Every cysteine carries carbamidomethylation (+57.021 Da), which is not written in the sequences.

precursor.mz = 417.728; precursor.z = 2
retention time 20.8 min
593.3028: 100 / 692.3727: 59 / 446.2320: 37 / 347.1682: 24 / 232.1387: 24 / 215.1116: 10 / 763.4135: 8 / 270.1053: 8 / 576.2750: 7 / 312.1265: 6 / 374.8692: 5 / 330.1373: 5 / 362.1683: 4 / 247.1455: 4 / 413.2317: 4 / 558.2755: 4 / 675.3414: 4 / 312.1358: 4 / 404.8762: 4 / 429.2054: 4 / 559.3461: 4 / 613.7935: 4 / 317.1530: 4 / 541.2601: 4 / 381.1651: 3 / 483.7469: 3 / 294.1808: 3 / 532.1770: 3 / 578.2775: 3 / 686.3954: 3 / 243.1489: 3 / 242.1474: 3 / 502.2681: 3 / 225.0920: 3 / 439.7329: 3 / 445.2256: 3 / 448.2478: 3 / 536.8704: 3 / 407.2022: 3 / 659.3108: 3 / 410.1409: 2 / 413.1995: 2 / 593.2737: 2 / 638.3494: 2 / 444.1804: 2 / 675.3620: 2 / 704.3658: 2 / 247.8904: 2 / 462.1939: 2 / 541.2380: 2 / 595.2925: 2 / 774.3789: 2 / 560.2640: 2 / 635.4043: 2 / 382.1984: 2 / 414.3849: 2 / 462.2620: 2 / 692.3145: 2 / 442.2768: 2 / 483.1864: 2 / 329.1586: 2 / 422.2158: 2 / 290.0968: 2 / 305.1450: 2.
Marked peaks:
215.1116	y2-NH3
232.1387	y2
242.1474	b3
247.1455	internal VF
329.1586	y3-H2O
330.1373	y3-NH3
347.1682	y3
362.1683	internal FVD
429.2054	y4-NH3
446.2320	y4
576.2750	y5-NH3
593.3028	y5
675.3414	y6-NH3
692.3727	y6
763.4135	y7
Hits:
  AAVFVDGR	99%
PTMs: none
Molecular formula: C37H59N11O11
Backbone bonds with an ion: 6 of 7
Organism: Caulobacter vibrioides
Measured neutral mass: 833.441 Da
Residues the ladder does not order: G7-R8

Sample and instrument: Biological source: Caulobacter vibrioides NA1000. Recorded for this sample: strain: NA1000; medium: PYE. Proteolysis was carried out with trypsin. The spectra were recorded on timsTOF Pro.